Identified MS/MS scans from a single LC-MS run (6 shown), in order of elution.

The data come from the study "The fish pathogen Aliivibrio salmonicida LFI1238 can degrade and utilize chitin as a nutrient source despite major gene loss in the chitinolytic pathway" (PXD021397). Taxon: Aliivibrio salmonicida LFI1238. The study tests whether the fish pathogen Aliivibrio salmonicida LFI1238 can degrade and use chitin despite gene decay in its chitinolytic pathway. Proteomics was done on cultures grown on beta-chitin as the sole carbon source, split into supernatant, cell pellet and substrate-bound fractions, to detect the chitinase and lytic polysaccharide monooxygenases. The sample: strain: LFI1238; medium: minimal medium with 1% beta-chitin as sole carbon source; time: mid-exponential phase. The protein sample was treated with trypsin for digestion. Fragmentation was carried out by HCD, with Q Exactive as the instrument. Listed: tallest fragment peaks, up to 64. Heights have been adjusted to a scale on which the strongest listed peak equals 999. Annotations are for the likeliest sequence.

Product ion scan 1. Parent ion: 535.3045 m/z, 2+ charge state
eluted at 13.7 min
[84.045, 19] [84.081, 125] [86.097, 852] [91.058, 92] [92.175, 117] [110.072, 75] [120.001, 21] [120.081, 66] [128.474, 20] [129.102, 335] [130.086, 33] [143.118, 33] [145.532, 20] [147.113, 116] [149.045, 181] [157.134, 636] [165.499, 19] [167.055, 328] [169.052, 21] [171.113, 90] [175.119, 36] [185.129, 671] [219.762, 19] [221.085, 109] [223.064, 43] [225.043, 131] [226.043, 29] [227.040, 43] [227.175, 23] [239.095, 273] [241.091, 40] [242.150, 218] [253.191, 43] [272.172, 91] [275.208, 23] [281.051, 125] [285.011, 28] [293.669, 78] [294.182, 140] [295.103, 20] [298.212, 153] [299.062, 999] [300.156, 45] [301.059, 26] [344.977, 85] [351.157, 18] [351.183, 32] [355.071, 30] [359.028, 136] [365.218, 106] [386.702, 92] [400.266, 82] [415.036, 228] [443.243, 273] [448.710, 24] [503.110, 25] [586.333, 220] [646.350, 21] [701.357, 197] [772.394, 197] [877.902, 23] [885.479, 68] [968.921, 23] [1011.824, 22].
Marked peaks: 175.119 y1, 272.172 y2, 400.266 y3, 586.333 y5, 293.669 y5++, 701.357 y6, 351.183 y6++, 772.394 y7, 386.702 y7++, 885.479 y8, 443.243 y8++, 185.129 b2, 298.212 b3, 157.134 a2, 227.175 int LL, 300.156 int LAD, 84.045 imm(E-H2O), 84.081 imm(K-NH3), 86.097 imm(L/I)
Shortlist: {"ALLADGEKPR": "confident, 99%"}

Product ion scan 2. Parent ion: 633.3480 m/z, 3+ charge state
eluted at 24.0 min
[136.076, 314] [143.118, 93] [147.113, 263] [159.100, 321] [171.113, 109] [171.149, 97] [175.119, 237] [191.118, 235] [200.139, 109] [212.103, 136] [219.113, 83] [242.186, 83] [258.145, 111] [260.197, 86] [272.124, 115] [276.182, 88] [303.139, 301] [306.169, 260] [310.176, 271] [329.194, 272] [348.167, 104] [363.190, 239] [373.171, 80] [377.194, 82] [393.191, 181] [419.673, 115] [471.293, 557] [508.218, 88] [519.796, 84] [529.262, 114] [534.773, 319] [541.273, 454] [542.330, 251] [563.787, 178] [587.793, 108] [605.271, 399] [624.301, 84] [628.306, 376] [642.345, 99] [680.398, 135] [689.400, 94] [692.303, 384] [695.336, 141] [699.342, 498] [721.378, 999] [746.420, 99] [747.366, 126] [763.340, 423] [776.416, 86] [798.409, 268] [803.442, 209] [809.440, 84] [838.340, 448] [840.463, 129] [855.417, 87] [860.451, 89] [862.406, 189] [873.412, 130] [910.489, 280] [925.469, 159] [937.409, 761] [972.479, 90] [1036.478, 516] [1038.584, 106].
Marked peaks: 147.113 y1, 310.176 y2, 680.398 y6, 809.440 y7, 910.489 y8, 1038.584 y9, 519.796 y9++, 776.416 y14++, 840.463 y15++, 219.113 b2, 747.366 b7, 860.451 b8, 329.194 b3-H2O, 191.118 a2, 136.076 imm(Y)
Shortlist: {"FAKEDGVIKTESGLLYK": "confident, 99%"}
Another precursor seems to contribute: KGEM[Oxidation]NFDVVVASPDAM[Oxidation]R (3+), giving 175.119 y1, 393.191 y3, 508.218 y4, 605.271 y5, 692.303 y6, 763.340 y7, 838.340 b7, 862.406 y8, 937.409 b8, 1036.478 b9

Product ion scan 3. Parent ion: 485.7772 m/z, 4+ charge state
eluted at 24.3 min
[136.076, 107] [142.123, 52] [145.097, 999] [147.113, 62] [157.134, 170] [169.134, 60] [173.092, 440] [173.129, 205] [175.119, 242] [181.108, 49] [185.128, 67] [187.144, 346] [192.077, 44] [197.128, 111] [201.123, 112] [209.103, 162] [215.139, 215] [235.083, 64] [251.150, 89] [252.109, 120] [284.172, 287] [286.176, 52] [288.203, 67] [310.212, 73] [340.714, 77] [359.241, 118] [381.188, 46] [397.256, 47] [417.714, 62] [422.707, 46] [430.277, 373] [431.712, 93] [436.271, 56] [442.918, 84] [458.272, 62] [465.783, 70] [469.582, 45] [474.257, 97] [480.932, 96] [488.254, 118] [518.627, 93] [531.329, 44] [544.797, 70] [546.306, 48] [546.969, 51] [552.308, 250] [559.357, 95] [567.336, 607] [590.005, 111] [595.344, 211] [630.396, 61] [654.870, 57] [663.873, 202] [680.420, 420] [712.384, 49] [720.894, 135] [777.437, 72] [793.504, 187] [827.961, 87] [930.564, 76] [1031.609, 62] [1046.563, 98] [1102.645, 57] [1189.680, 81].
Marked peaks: 175.119 y1, 288.203 y2, 359.241 y3, 430.277 y4, 567.336 y5, 284.172 y5++, 680.420 y6, 340.714 y6++, 793.504 y7, 397.256 y7++, 930.564 y8, 465.783 y8++, 1031.609 y9, 1102.645 y10, 1189.680 y11, 595.344 y11++, 663.873 y12++, 442.918 y12+++, 720.894 y13++, 480.932 y13+++, 777.437 y14++, 518.627 y14+++, 827.961 y15++, 552.308 y15+++, 590.005 y16+++, 173.092 b2, 286.176 b3, 654.870 y12-H2O++, 712.384 y13-NH3++, 145.097 a2, 157.134 int AI-CO, 181.108 int HA-CO, 185.128 int AI, 187.144 int IT-CO, 197.128 int IT-H2O, 209.103 int HA, 215.139 int IT, 251.150 int HL, 252.109 int NH
Shortlist: {"TAITLNHSATHLLHAALR": "confident, 99%"}

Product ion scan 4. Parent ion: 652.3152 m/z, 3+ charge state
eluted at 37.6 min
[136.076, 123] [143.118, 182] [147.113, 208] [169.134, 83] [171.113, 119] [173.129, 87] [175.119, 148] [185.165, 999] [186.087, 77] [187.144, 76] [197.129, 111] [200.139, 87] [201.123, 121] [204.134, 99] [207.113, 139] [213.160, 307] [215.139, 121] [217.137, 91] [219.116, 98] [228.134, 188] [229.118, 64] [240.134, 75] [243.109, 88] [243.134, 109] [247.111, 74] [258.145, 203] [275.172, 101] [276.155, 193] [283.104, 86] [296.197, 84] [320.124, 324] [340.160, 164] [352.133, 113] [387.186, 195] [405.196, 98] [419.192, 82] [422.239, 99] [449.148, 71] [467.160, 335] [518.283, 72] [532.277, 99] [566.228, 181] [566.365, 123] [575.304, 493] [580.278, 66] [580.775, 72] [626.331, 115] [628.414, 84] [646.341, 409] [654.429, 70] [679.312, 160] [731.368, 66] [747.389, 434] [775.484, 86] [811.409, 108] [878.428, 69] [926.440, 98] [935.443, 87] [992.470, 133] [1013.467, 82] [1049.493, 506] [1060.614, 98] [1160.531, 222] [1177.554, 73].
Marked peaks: 147.113 y1, 276.155 y2, 405.196 y3, 518.283 y4, 575.304 y5, 646.341 y6, 747.389 y7, 878.428 y8, 935.443 y9, 992.470 y10, 1049.493 y11, 1177.554 y12, 213.160 b2, 532.277 b5, 679.312 b6, 258.145 y2-H2O, 387.186 y3-H2O, 1160.531 y12-NH3, 580.278 y12-H2O++, 185.165 a2, 143.118 int GL-CO, 171.113 int GL, 186.087 int QG, 200.139 int VQ-CO, 201.123 int ID-CO, 215.139 int LE-CO, 219.116 int M[Oxidation]V-CO, 228.134 int VQ, 229.118 int ID, 243.109 int QGG, 243.134 int LE, 247.111 int M[Oxidation]V, 320.124 int DGF, 352.133 int GFM[Oxidation], 467.160 int DGFM[Oxidation], 580.775 y12-H2O++ 13C
Shortlist: {"VIDGFM[Oxidation]VQGGGMTAGLEEK": "confident, 99%"}

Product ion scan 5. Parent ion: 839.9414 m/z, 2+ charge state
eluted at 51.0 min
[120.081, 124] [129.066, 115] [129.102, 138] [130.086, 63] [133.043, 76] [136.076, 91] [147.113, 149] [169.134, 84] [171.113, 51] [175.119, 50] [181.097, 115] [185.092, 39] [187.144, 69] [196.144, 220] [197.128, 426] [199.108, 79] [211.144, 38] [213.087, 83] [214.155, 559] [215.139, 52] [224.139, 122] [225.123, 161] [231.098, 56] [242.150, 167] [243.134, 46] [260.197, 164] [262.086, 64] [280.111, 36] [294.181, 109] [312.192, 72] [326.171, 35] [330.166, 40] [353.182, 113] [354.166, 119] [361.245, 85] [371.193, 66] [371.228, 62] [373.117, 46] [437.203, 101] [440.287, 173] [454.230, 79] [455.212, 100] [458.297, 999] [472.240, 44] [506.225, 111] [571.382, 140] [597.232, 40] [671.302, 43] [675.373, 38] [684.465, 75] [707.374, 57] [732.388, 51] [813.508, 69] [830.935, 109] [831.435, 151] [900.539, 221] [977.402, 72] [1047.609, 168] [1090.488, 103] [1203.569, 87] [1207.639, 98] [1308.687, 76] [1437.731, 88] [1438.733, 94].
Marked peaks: 147.113 y1, 260.197 y2, 361.245 y3, 458.297 y4, 571.382 y5, 684.465 y6, 813.508 y7, 900.539 y8, 1047.609 y9, 1207.639 y10, 1308.687 y11, 1437.731 y12, 242.150 b2, 371.193 b3, 472.240 b4, 129.102 y1-H2O, 130.086 y1-NH3, 440.287 y4-H2O, 224.139 b2-H2O, 225.123 b2-NH3, 353.182 b3-H2O, 354.166 b3-NH3, 454.230 b4-H2O, 455.212 b4-NH3, 977.402 b8-H2O, 1090.488 b9-H2O, 1203.569 b10-H2O, 214.155 a2, 830.935 parent-H2O++, 171.113 int PT-CO, 181.097 int PT-H2O, 187.144 int TL-CO, 197.128 int TL-H2O, 199.108 int PT, 211.144 int LP, 213.087 int ET-H2O, 215.139 int TL, 231.098 int ET, 243.134 int IE, 262.086 int TC[Carbamidomethyl], 294.181 int LPT-H2O, 312.192 int LPT, 330.166 int SEL, 120.081 imm(F), 133.043 imm(C(cam)), 831.435 parent-H2O++ 13C, 1438.733 y12 13C
Shortlist: {"QIETC[Carbamidomethyl]FSELLPTLK": "confident, 99%"}

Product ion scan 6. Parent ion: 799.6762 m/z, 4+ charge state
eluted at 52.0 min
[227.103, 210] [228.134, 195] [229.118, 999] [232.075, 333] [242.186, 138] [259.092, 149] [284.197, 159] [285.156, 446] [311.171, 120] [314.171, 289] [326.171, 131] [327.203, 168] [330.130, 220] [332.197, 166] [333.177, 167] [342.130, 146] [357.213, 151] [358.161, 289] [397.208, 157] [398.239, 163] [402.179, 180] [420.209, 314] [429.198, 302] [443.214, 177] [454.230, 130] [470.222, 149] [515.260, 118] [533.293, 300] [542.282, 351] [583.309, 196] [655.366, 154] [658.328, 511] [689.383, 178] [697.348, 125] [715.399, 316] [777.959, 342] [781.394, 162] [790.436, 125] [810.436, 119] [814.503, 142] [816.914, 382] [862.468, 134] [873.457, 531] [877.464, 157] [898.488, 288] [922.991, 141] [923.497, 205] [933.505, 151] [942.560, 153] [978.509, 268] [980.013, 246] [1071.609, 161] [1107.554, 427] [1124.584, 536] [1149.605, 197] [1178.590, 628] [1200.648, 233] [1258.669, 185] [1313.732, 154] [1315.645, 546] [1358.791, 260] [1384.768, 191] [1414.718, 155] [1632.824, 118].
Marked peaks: 333.177 y3, 420.209 y4, 533.293 y5, 689.383 y7, 790.436 y8, 877.464 y9, 978.509 y10, 1107.554 y11, 1178.590 y12, 1315.645 y13, 658.328 y13++, 1414.718 y14, 781.394 y15++, 1632.824 y16, 816.914 y16++, 873.457 y17++, 922.991 y18++, 980.013 y19++, 1149.605 y22++, 229.118 b2, 358.161 b3, 429.198 b4, 542.282 b5, 655.366 b6, 898.488 b8, 1124.584 b10, 227.103 int PE, 228.134 int IN, 242.186 int IK, 259.092 int EE, 284.197 int VIA, 314.171 int EAL, 327.203 int INV, 330.130 int EEA, 332.197 int IAF, 342.130 int DPE, 357.213 int IKD, 398.239 int NVIA, 443.214 int EEAL, 454.230 int PEIN, 470.222 int KDPE, 923.497 y18++ 13C
Shortlist: {"VEEALIKDPEINVIAFVHAETSTGVLSDAK": "confident, 99%"}